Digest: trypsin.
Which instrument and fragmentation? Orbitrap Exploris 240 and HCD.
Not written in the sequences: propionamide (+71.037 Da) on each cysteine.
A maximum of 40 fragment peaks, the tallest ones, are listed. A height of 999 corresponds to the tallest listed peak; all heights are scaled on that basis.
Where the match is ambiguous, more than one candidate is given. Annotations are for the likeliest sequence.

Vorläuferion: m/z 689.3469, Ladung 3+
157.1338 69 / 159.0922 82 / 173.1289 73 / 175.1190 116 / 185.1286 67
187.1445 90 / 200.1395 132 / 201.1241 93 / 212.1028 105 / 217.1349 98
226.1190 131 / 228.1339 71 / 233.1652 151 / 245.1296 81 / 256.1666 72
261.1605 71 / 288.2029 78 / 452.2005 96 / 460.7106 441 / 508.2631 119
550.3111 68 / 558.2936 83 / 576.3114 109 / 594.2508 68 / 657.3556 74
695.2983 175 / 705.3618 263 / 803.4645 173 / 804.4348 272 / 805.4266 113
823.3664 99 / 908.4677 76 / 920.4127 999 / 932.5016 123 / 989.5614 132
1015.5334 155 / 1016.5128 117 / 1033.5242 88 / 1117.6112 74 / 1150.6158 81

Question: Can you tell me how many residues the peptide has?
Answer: A total of 18 residues.

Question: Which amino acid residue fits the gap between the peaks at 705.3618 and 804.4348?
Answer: The match is valine (V): gap 99.0730, residue mass 99.0684.

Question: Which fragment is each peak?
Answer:
594.2508 → y5
695.2983 → y6 +T
823.3664 → y7 +Q
920.4127 → y8 +P
460.7106 → y8++
245.1296 → b2 +FP
576.3114 → b5 +FAL
705.3618 → b6 +E
804.4348 → b7 +V
932.5016 → b8 +Q
1033.5242 → b9 +T
452.2005 → y8-NH3++
1015.5334 → b9-H2O
1016.5128 → b9-NH3
217.1349 → a2
157.1338 → internal-AL-CO
185.1286 → internal-AL
200.1395 → internal-VQ-CO
226.1190 → internal-PQ
228.1339 → internal-VQ
558.2936 → internal-PFALE
657.3556 → internal-PFALEV

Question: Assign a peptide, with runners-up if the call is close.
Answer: FPFALEVQTLPQTCEGSK (0.99)

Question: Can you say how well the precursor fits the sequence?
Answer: The calculated m/z comes out at 689.3470, for an error of -0.1 ppm.